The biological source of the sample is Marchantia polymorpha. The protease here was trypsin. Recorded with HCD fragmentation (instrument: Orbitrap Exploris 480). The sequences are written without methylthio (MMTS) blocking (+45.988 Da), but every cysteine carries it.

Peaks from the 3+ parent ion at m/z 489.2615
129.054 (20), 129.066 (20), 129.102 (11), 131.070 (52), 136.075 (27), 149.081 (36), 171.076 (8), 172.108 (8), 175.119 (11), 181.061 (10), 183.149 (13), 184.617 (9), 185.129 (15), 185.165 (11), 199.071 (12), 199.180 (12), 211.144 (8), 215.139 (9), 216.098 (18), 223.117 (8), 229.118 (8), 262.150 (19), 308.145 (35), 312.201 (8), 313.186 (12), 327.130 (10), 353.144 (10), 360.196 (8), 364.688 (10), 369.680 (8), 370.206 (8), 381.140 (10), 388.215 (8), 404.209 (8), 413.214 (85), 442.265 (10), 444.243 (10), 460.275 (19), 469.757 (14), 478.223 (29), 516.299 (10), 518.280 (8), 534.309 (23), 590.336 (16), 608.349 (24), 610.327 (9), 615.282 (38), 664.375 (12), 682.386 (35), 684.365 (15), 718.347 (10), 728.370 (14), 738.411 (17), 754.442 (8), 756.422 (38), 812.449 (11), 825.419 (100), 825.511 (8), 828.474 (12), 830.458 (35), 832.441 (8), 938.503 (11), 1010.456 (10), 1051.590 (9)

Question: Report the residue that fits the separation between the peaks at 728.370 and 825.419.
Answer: That is a gap of 97.049, so it matches proline (P) (residue mass 97.053).

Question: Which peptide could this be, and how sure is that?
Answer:
1) TNQAIIPLHSESR (99%)

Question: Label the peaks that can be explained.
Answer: 175.119 y1; 199.071 b2-17; 216.098 b2; 262.150 y2; 308.145 y5^2+; 313.186 int(QAI); 327.130 b3-17; 364.688 y6^2+; 404.209 y7-18^2+; 413.214 y7^2+; 469.757 y8^2+; 478.223 y4; 615.282 y5; 728.370 y6; 738.411 b7; 825.419 y7; 938.503 y8; 1051.590 y9

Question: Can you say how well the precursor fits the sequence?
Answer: The m/z calculates to 489.2634, so the error is -4.0 ppm.